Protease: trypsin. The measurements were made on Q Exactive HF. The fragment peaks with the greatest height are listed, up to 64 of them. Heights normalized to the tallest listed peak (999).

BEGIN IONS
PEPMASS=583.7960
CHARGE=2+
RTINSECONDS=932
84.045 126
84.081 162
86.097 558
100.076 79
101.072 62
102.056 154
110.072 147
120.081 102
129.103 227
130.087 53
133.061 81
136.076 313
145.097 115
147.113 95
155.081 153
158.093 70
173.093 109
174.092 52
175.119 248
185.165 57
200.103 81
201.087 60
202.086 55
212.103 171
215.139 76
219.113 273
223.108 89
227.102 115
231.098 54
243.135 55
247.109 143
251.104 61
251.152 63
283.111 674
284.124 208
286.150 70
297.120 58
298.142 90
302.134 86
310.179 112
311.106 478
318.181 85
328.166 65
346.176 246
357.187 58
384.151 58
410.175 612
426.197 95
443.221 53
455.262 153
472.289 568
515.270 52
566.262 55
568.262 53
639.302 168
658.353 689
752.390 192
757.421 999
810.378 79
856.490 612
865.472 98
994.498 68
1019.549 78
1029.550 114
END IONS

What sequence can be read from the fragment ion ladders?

The neutral mass calculated from the precursor m/z 583.7960 and charge 2+ is 1165.577 Da.

y series, read from the C-terminus, beginning at water plus a proton (19.018):
y1 175.119: +156.101 = R
y(n) 472.289: +297.170 = residues not identified by this step
y(n) 658.353: +186.064 = a gap, perhaps W, or A + D, or E + G
y(n) 757.421: +99.068 = V
y(n) 856.490: +99.069 = V
y(n) 1019.549: +163.059 = Y
The whole peptide (MH+) lies 147.04 above the last y ion, matching M(+15.99)

The b series is read from the N-terminus and starts from a proton (1.007):
b2 311.106: +310.099 = a gap, perhaps M(+15.99) + Y
b3 410.175: +99.069 = V
b(n) 566.262: +156.087 = a gap, perhaps R, or G + V

Between the cleavages of b 566.262 and y 658.353, by the precursor mass: 57.02 = G
Between the cleavages of b 566.262 and y 472.289, by the precursor mass: 129.04 = E

The steps fix M[Oxidation]YVVGE<gap 297.170>R, where a mass stands for residues that they leave open.

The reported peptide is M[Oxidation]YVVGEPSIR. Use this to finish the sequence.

Gap 297.170 -> PSI (297.169)
Total: 1165.580 Da calculated, 1165.577 Da from the precursor.

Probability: 99%
Fragment ions:
175.119 y1
472.289 y4
658.353 y6
757.421 y7
856.490 y8
1019.549 y9
311.106 b2
410.175 b3
566.262 b5
158.093 y1-NH3
455.262 y4-NH3
247.109 b2-CH4SO
346.176 b3-CH4SO
283.111 a2
227.102 EP internal
284.124 GEP internal
84.045 Imm-E-H2O
86.097 Imm-L/I
102.056 Imm-E
136.076 Imm-Y